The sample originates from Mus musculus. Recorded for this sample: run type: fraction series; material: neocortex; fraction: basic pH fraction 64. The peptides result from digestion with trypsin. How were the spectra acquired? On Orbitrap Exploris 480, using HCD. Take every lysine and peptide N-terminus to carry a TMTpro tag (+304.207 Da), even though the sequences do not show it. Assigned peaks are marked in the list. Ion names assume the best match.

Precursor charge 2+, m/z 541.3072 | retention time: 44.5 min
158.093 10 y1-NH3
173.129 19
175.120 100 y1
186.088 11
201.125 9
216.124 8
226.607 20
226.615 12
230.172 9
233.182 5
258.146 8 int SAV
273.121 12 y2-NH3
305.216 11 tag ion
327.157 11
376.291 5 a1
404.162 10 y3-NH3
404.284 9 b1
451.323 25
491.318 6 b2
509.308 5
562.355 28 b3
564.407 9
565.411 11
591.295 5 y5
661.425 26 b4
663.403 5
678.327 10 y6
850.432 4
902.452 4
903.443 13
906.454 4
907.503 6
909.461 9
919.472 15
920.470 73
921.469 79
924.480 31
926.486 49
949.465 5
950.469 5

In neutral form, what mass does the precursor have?
The expression (m/z − 1.00728) × 2 evaluates to 1080.600 Da.

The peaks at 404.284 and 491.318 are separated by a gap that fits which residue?
The two peaks differ by 87.034; this matches serine (S), residue mass 87.032.

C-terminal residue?
Arginine [R].

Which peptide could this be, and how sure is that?
1. VSAVMDR (confidence 0.99)